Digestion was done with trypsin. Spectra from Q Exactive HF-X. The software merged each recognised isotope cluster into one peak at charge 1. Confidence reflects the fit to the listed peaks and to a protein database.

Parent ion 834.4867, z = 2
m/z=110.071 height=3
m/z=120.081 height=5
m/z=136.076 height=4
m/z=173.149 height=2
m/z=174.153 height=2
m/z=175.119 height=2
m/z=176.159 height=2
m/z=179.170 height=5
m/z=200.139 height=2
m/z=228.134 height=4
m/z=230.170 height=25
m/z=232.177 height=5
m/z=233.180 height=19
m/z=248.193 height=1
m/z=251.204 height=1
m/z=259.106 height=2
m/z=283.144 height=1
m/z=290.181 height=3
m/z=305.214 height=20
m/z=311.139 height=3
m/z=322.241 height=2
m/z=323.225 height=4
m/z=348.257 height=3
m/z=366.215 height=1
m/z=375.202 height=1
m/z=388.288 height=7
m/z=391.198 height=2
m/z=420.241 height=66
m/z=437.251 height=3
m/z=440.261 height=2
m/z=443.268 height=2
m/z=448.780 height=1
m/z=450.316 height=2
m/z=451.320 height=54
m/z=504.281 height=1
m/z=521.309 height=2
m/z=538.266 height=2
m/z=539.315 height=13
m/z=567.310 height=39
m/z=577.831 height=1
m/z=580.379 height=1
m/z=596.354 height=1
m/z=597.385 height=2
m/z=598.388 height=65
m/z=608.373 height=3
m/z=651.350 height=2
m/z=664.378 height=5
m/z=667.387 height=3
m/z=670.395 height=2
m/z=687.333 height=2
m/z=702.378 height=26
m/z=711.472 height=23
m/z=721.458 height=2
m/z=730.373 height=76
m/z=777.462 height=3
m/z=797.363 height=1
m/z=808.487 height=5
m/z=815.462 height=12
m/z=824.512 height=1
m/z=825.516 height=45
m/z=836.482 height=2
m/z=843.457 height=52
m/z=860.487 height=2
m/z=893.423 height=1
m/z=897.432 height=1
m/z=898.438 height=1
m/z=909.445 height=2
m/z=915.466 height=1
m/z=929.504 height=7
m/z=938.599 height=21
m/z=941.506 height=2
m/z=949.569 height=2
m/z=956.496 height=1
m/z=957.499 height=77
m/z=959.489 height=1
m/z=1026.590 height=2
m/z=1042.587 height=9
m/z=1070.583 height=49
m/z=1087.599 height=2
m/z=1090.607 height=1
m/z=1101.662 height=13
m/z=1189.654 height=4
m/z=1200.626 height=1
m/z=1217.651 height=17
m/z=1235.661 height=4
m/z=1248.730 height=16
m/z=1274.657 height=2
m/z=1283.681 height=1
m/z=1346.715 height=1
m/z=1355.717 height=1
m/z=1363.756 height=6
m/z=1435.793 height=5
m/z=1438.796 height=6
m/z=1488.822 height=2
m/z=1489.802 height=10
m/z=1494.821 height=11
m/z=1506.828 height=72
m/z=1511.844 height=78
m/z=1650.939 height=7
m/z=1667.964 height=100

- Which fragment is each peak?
  451.320 y1; 598.388 y2; 711.472 y3; 825.516 y4; 938.599 y5; 1101.662 y6; 1248.730 y7; 420.241 b1; 567.310 b2; 730.373 b3; 843.457 b4; 957.499 b5; 1070.583 b6; 1217.651 b7; 580.379 y2-H2O; 808.487 y4-NH3; 1200.626 b7-NH3; 539.315 a2; 702.378 a3; 815.462 a4; 929.504 a5; 1042.587 a6; 1189.654 a7; 1667.964 prec; 200.139 internal IN-CO; 228.134 internal IN; 283.144 internal FY-CO; 311.139 internal FY; 375.202 internal NIF; 391.198 internal YIN; 504.281 internal YINI; 538.266 internal FYIN; 120.081 imm(F); 136.076 imm(Y); 305.214 whole tag

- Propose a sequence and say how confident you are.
  1. [+304.2071]-DFYINIFK[+304.2071] (99%)

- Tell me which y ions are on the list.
  y1, y2, y3, y4, y5, y6 and y7.

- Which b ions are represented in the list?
  b1, b2, b3, b4, b5, b6 and b7.

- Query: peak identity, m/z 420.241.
  The ion b1 gives the peak at m/z 420.241; it corresponds to the first residue (D), charge 1+.

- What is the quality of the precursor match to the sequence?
  From the calculated m/z, 834.4863, an error of +0.5 ppm follows.